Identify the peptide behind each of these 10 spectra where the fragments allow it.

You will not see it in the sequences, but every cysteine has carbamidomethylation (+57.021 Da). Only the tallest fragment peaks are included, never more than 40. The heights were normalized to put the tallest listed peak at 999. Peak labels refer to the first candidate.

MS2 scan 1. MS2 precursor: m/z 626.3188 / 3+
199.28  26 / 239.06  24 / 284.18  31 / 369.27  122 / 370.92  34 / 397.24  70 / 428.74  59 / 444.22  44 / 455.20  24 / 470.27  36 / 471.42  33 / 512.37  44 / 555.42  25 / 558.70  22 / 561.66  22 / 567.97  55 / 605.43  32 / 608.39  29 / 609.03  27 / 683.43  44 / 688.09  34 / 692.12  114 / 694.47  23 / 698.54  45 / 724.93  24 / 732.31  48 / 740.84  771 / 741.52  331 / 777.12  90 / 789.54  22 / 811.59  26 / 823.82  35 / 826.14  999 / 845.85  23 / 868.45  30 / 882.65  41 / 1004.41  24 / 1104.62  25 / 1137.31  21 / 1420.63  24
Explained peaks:
740.84,y13++
826.14,y15++ +GL
882.65,y16++ +L
284.18,b3 +LLG
397.24,b4 +L
694.47,b7 +PSL
608.39,b11++
683.43,y12-H2O++
777.12,y15-H3PO4++
609.03,b12-H3PO4++
369.27,a4
692.12,y13-H3PO4++ or y12++
Candidate: LLGLPSLES(+79.97)PKVTDDGR
Probability: 0.95
Molecular formula: C78H134N21O30P; Calculated mass: 1875.9343 Da; Explained intensity: 66%

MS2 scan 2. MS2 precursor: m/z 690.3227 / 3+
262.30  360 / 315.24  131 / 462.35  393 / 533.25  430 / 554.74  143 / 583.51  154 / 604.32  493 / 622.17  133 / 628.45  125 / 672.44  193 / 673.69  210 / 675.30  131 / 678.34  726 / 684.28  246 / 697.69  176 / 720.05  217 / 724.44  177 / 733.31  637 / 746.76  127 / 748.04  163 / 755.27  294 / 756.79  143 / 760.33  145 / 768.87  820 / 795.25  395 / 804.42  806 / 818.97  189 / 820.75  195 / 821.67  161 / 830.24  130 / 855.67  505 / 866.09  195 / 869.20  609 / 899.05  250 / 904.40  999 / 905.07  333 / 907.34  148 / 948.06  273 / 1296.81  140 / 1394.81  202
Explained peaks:
262.30,y2 +SR
462.35,y4 +EA
533.25,y5 +A
604.32,y6 +A
675.30,y7 +A
1394.81,b14
733.31,b15++ +A
768.87,b16++ +A
804.42,b17++ +A
869.20,b18++ +E
904.40,b19++ +A
948.06,b20++ +S
315.24,y3-H2O
907.34,y19-H3PO4++
1296.81,b14-H3PO4
724.44,b15-H2O++
720.05,b16-H3PO4++
855.67,b19-H3PO4++
899.05,b20-H3PO4++
Candidate: SATAQT(+79.97)AEELAAAVAAAEASR
Probability: 0.40
Not ruled out: S(+79.97)ATAQTAEELAAAVAAAEASR (0.30); SAT(+79.97)AQTAEELAAAVAAAEASR (0.20)
Positional isomers that this scan does not fully resolve.

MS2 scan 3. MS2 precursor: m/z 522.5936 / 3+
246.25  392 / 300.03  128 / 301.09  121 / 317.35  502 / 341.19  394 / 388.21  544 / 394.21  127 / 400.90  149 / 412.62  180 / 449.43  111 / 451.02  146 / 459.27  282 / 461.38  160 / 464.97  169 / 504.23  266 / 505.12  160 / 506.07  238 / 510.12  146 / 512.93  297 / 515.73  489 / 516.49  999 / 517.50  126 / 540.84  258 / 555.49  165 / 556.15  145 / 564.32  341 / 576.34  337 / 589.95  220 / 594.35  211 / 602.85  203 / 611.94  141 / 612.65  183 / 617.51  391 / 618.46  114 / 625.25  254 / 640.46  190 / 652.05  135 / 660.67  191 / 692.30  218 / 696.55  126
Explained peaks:
246.25,y2 +AR
317.35,y3 +A
388.21,y4 +A
459.27,y5 +A
516.49,y6 +G
617.51,y7 +T
515.73,y12++
564.32,y13++ +P
692.30,b7
589.95,b13++
696.55,b16++ +AAA
594.35,b7-H3PO4
540.84,b13-H3PO4++
576.34,b14-H3PO4++
611.94,b15-H3PO4++
341.19,b4-H3PO4 or b8-H3PO4++
517.50,y6 iso1
618.46,y7 iso1
Candidate: GLST(+79.97)PGVSGITGAAAAR
Probability: 0.55
Not ruled out: GLS(+79.97)TPGVSGITGAAAAR (0.40)
Positional isomers that this scan does not fully resolve.

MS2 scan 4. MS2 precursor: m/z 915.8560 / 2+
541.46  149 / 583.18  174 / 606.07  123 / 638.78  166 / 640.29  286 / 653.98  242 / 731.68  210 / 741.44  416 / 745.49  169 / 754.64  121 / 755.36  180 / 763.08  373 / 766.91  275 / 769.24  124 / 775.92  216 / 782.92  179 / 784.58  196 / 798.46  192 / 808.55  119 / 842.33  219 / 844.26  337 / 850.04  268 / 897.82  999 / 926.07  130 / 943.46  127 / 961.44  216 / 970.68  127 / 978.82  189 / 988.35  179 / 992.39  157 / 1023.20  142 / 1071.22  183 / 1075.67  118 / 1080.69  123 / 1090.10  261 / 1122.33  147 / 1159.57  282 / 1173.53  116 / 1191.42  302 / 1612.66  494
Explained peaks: -
Candidate: none found

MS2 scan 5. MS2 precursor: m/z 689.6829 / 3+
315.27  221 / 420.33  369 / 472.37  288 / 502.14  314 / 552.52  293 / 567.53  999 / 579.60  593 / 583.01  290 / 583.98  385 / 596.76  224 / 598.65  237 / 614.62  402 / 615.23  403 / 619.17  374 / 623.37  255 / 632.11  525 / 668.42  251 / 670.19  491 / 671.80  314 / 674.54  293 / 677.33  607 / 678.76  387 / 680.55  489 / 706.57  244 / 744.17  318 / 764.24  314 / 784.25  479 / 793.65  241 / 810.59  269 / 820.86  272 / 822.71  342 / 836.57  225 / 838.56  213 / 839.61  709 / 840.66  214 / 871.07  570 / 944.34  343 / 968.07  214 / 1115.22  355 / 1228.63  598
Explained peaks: -
Candidate: not identified

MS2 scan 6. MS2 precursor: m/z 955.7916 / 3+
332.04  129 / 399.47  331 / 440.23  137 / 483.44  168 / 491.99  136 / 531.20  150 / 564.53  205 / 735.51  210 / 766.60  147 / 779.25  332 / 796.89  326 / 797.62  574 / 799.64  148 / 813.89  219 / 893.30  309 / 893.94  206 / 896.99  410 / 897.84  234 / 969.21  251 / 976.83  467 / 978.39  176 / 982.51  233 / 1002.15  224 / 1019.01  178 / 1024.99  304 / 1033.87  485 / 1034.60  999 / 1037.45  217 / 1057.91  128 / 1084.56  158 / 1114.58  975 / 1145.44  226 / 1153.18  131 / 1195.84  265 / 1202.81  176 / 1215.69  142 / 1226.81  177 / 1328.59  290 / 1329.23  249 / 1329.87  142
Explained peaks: -
Candidate: not identified

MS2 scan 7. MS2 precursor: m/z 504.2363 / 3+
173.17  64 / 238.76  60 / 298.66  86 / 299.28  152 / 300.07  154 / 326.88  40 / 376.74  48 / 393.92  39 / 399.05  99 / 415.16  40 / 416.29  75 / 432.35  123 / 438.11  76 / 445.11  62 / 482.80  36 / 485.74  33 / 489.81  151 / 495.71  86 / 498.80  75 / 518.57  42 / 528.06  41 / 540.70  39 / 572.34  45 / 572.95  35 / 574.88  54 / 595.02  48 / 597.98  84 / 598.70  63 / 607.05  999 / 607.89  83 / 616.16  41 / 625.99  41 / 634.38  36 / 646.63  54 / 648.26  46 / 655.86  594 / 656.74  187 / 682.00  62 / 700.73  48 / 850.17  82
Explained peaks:
393.92,y8++
498.80,y10++ +PI
572.34,y11++ +M(+15.99)
655.86,y12++ +S(+79.97)
597.98,b11++
299.28,y3-H2O
300.07,y3-NH3
489.81,y10-H2O++
607.05,y12-H3PO4++
173.17,a2
Candidate: TVS(+79.97)M(+15.99)PISHTGSGLK
Probability: 0.70
Not ruled out: something else (0.30)

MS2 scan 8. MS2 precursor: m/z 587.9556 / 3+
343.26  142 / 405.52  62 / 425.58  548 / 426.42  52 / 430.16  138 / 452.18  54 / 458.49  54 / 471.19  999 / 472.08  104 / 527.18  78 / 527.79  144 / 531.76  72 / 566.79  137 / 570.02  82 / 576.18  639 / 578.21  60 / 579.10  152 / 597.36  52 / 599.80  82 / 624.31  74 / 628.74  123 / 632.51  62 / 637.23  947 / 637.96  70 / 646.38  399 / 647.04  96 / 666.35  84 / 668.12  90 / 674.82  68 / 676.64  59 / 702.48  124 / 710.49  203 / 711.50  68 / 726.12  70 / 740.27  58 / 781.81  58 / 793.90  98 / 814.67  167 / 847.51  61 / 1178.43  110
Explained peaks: -
Candidate: no confident match

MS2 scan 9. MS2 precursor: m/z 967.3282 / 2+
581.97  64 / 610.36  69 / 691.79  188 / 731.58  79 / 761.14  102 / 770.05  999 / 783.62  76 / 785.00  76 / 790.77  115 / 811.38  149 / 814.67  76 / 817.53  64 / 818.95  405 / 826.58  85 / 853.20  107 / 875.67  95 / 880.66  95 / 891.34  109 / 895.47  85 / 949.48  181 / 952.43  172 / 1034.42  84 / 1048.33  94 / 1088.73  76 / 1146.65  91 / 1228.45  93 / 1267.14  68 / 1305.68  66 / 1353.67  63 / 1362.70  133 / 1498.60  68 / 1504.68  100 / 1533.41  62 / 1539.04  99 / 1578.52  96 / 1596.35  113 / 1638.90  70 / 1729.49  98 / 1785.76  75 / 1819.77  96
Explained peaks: -
Candidate: no peptide assigned

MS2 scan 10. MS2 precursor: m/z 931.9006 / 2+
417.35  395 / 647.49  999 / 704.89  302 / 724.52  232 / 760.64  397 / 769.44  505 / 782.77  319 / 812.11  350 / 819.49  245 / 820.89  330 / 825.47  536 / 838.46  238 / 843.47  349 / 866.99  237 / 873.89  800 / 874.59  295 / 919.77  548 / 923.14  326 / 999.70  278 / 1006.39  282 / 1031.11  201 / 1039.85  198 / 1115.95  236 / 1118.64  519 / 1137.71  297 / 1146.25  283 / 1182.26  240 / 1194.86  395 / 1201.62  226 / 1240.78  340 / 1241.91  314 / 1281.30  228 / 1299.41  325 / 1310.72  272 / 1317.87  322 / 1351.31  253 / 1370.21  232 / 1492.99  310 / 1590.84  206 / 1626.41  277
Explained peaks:
647.49,y5
760.64,y6 +L
999.70,y9 +AAP
417.35,b4
1006.39,b11
1317.87,b14 +PLT
1590.84,b17-H3PO4
923.14,p-H2O++
Candidate: M(+15.99)PATDSSSAAAPLTS(+79.97)FGR
Probability: 0.20
Not ruled out: M(+15.99)PATDSS(+79.97)SAAAPLTSFGR (0.05); M(+15.99)PATDSSSAAAPLT(+79.97)SFGR (0.05); something else (0.70)
Positional isomers that this scan does not fully resolve.

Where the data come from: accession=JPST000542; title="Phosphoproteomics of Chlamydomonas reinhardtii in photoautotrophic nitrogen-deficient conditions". The sample: organism: Chlamydomonas reinhardtii; material: cells; genotype: tar1-1 mutant; medium: photoautotrophic, nitrogen-deficient, air with 5% CO2. The digestion used trypsin. Run on LTQ Orbitrap. Fragment tolerance: 0.5 m/z.